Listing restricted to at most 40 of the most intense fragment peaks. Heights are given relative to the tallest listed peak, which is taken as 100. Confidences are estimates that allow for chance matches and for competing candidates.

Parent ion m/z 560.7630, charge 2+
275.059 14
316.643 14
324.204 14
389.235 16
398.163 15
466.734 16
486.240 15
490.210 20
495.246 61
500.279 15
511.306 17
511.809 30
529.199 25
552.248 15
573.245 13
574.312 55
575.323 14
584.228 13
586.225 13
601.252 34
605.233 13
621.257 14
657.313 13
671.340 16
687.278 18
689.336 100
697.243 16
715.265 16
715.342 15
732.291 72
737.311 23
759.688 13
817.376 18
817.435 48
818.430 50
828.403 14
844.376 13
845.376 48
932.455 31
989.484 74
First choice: MGDKDGQLEK
Est. probability: 0.99
Also possible: none
Error: -10.3 ppm | Share of listed intensity explained: 61% | Backbone bonds with an ion: 7 of 9 | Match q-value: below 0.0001 | Observed mass: 1119.511 Da | Cleavage: one end was not made by the enzyme | Order not fixed by the main ion series: G6-Q7, E9-K10
Matched peaks:
275.059 14 none
316.643 14 none
324.204 14 none
389.235 16 y3
398.163 15 none
466.734 16 y8(2+)
486.240 15 y9-18(2+)
490.210 20 none
495.246 61 y9(2+)
500.279 15 none
511.306 17 none
511.809 30 none
529.199 25 b5-18
552.248 15 parent-17(2+)
573.245 13 none
574.312 55 y5
575.323 14 none
584.228 13 none
586.225 13 b6-18
601.252 34 none
605.233 13 none
621.257 14 none
657.313 13 none
671.340 16 y6-18
687.278 18 none
689.336 100 y6
697.243 16 none
715.265 16 b7-17
715.342 15 none
732.291 72 b7
737.311 23 none
759.688 13 none
817.376 18 a8
817.435 48 y7
818.430 50 none
828.403 14 none
844.376 13 none
845.376 48 b8
932.455 31 y8
989.484 74 y9

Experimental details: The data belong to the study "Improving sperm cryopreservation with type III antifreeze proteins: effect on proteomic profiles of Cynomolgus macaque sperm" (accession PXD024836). Sample conditions: organism: Macaca fascicularis; material: sperm. Proteolysis: trypsin. Acquisition instrument: timsTOF Pro.